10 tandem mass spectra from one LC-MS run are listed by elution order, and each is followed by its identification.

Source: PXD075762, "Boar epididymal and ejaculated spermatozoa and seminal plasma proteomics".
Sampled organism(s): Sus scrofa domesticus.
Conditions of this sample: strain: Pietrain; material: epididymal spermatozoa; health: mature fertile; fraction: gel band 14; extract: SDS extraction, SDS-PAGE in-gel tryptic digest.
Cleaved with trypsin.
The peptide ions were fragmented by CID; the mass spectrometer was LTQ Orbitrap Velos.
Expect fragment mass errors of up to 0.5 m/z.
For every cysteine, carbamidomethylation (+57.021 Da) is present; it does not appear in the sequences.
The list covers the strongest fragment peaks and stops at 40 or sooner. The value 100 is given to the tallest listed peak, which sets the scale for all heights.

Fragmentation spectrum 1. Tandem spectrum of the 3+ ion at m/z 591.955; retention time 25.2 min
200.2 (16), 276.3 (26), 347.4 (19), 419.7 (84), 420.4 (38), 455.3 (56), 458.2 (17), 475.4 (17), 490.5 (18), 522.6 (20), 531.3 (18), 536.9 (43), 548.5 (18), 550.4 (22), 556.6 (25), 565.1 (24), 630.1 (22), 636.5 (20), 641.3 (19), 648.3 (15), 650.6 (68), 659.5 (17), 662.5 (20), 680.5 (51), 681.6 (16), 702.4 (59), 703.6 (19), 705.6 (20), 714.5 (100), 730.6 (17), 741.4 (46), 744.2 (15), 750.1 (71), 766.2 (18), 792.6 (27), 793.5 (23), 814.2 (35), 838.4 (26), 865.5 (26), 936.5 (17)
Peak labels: 714.5 (b13^2), 419.7 (b8^2), 750.1 (b14^2), 650.6 (b12^2), 702.4 (y6), 455.3 (b9^2), 536.9 (b10^2), 814.2 (b15^2), 838.4 (b8), 276.3 (y2), 865.5 (y7), 705.6 (b13-H2O^2 or b7-H2O), 347.4 (y3), 703.6 (y6 M+1), 641.3 (b12-H2O^2), 475.4 (y4), 936.5 (y8), 458.2 (y4-NH3), 648.3 (b6-H2O)
Peptide call: HRSPSTGDAYNLQAKE (prob. 99%)
Elemental formula: C74H116N24O27 | Matched intensity: 60%

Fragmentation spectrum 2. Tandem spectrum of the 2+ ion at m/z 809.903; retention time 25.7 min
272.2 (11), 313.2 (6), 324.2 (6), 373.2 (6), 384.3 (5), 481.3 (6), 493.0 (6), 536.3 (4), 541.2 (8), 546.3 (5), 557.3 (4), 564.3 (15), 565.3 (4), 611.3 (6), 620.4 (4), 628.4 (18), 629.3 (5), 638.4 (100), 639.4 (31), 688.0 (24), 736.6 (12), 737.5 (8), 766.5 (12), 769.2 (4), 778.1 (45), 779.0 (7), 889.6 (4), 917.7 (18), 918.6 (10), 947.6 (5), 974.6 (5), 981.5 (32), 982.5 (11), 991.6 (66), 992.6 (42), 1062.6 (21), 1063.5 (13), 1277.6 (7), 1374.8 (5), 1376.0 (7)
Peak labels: 638.4 (y6), 991.6 (y9), 992.6 (y9 M+1), 981.5 (b9), 639.4 (y6 M+1), 688.0 (y13^2), 1062.6 (y10), 628.4 (b6), 1063.5 (y10 M+1), 766.5 (y7), 736.6 (y14^2), 982.5 (b9 M+1), 272.2 (y2), 541.2 (y5), 1277.6 (y12), 611.3 (b6-NH3), 373.2 (y3), 324.2 (b3-H2O), 1374.8 (y13), 974.6 (y9-NH3), 629.3 (b6 M+1), 557.3 (b5), 620.4 (y6-H2O)
Peptide call: M(+15.99)PPSQAPQQPPATPR (prob. 99%)
Elemental formula: C69H111N21O22S | Matched intensity: 74%

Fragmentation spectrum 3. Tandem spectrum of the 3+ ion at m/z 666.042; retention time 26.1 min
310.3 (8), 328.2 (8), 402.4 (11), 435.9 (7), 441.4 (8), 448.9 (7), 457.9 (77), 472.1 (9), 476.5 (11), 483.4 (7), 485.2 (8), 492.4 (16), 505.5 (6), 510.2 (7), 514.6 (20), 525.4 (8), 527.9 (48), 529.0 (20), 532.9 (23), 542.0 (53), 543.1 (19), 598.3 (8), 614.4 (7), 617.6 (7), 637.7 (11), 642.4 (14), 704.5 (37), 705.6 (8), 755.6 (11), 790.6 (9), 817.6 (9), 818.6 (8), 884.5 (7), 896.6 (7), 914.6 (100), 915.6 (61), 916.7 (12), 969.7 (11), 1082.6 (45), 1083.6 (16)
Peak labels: 914.6 (y9), 457.9 (y9^2), 915.6 (y9 M+1), 542.0 (b9^2), 1082.6 (b9), 704.5 (y7), 532.9 (b9-H2O^2), 514.6 (y10^2), 1083.6 (b9 M+1), 642.4 (b5), 402.4 (y4), 969.7 (b8), 817.6 (y8), 705.6 (y7 M+1), 525.4 (b4-H2O), 448.9 (y9-H2O^2), 896.6 (y9-H2O), 505.5 (y10-H2O^2)
Peptide call: REKEVPTEIPLSSKPSAK (prob. 90%)
Elemental formula: C87H150N24O29 | Matched intensity: 67%

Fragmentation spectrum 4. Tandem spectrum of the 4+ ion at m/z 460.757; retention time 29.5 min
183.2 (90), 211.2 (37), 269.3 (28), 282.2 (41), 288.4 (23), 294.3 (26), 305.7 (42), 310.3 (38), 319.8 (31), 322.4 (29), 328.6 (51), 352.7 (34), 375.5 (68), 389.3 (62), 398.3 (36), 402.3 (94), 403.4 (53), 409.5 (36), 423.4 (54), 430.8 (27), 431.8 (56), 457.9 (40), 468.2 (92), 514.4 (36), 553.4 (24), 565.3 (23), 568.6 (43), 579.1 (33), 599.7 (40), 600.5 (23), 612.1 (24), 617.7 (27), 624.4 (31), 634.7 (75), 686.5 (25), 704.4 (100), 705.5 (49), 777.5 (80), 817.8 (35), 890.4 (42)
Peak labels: 704.4 (y7), 402.3 (y4), 705.5 (y7 M+1), 457.9 (y9^2), 514.4 (y10^2), 409.5 (y8^2), 817.8 (y8), 579.1 (y11^2), 617.7 (y6), 686.5 (y7-H2O), 288.4 (y3-NH3), 565.3 (b5-H2O or y16-H2O^3)
Peptide call: EKEVPTEIPLSSKPSAK (prob. 99%)
Elemental formula: C81H138N20O28 | Matched intensity: 29%

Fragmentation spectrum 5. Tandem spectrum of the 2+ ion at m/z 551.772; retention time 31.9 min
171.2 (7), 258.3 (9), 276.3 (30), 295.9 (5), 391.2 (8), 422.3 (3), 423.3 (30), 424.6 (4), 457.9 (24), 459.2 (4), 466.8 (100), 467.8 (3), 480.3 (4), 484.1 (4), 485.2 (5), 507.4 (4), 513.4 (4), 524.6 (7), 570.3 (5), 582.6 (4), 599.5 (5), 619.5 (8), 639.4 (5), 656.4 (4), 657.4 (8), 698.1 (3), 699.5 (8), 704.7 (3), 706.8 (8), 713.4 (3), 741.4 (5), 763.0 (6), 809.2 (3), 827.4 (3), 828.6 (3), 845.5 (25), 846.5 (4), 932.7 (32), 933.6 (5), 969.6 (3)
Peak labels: 466.8 (y8^2), 932.7 (y8), 276.3 (y2), 423.3 (y7^2), 845.5 (y7), 457.9 (y8-H2O^2), 258.3 (b3), 391.2 (y3), 619.5 (y5), 171.2 (b2), 933.6 (y8 M+1), 599.5 (b6), 846.5 (y7 M+1)
Peptide call: AVSPEDLDTR (prob. 99%)
Elemental formula: C45H75N13O19 | Matched intensity: 70%

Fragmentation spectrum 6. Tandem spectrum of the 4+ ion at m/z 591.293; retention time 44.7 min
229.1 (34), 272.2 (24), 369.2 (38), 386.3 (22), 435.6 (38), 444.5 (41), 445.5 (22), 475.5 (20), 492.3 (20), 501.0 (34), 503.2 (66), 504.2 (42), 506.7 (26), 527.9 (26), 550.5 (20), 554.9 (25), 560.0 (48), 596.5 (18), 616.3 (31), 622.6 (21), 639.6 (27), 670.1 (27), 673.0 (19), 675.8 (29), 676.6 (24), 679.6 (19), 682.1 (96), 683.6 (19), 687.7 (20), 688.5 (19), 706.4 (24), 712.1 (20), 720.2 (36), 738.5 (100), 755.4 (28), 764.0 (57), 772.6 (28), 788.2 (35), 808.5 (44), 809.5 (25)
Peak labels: 738.5 (y13^2), 682.1 (y12^2), 503.2 (y9^2), 560.0 (y10^2), 788.2 (b7 or y14^2), 501.0 (b9^2), 616.3 (y11^2), 706.4 (y6), 622.6 (b11^2), 679.6 (b12^2)
Peptide call: QHSSSNM(+15.99)VIMLIGNKSDLESR (prob. 85%)
Elemental formula: C96H164N30O35S2 | Matched intensity: 36%

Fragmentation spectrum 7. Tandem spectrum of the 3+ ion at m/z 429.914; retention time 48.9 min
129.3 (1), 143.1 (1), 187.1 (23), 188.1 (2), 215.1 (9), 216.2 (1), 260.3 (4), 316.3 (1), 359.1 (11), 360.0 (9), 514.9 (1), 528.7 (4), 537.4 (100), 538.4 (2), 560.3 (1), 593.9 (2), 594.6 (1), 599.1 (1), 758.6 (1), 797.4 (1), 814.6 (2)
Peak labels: 537.4 (y8^2), 187.1 (a2), 215.1 (b2), 260.3 (y2), 758.6 (y6)
Peptide call: TLWEIQKELK (prob. 90%)
Elemental formula: C60H98N14O17 | Matched intensity: 76%

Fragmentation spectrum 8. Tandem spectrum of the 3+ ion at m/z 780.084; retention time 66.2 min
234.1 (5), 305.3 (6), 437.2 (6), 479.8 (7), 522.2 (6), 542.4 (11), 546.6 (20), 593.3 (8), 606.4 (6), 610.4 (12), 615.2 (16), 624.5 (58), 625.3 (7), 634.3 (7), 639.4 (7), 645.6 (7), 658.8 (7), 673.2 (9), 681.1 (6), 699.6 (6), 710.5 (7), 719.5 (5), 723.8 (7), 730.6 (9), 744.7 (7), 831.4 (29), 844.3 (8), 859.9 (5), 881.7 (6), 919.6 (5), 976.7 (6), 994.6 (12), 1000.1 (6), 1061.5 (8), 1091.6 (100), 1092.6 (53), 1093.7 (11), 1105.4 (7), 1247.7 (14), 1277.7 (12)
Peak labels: 1091.6 (y9), 624.5 (b11^2), 1092.6 (y9 M+1), 831.4 (y7), 546.6 (y9^2), 615.2 (b11-H2O^2), 1247.7 (b11), 1277.7 (y10), 994.6 (y8), 673.2 (b12^2), 1061.5 (b10), 639.4 (y10^2), 437.2 (b8^2), 234.1 (y2)
Peptide call: AKRPGVYTSTWPYLNWIASK (prob. 90%)
Elemental formula: C111H164N28O28 | Matched intensity: 65%

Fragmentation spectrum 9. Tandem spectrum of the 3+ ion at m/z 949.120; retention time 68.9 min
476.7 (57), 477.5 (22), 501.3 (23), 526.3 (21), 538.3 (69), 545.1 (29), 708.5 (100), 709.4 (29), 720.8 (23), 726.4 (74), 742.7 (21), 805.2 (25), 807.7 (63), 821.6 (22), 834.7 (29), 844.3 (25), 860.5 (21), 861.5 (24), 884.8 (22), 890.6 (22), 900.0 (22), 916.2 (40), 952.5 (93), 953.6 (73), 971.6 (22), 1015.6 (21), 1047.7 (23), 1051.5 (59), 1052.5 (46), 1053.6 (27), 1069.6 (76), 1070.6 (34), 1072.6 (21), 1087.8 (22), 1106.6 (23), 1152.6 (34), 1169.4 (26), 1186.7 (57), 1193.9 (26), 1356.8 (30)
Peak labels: 708.5 (b6), 952.5 (y7), 1069.6 (y18^2), 726.4 (y5), 1051.5 (y8), 476.7 (y7^2), 1052.5 (y8 M+1), 709.4 (b6 M+1), 1047.7 (b9), 900.0 (y15^2), 526.3 (y8^2)
Peptide call: GLKVFYPELGNLGCM(+15.99)VVPECNNYR (prob. 90%)
Elemental formula: C125H193N33O37S3 | Matched intensity: 40%

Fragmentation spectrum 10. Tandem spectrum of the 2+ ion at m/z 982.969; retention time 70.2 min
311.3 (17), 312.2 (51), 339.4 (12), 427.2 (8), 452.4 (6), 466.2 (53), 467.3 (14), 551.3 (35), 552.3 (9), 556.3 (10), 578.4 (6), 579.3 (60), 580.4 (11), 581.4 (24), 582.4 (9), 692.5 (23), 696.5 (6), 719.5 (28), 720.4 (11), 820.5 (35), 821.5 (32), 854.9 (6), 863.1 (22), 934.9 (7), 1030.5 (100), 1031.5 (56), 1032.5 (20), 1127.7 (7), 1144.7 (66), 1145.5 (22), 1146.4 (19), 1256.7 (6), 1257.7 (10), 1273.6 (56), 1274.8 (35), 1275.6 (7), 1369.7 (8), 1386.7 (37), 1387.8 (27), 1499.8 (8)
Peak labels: 1030.5 (y8), 1144.7 (y9), 579.3 (b5), 1273.6 (y10), 1031.5 (y8 M+1), 466.2 (b4), 312.2 (y2), 1386.7 (y11), 820.5 (y6), 1274.8 (y10 M+1), 551.3 (a5), 719.5 (y5), 1387.8 (y11 M+1), 692.5 (b6), 863.1 (y14^2), 1145.5 (y9 M+1), 467.3 (b4 M+1), 720.4 (y5 M+1), 580.4 (b5 M+1), 556.3 (y4), 427.2 (y3), 1369.7 (y11-NH3), 1499.8 (y12), 1127.7 (b10-H2O), 1256.7 (y10-NH3)
Peptide call: (-17.03)-QEPQILENPLTYEDHR (prob. 99%)
Elemental formula: C86H129N23O30 | Matched intensity: 81%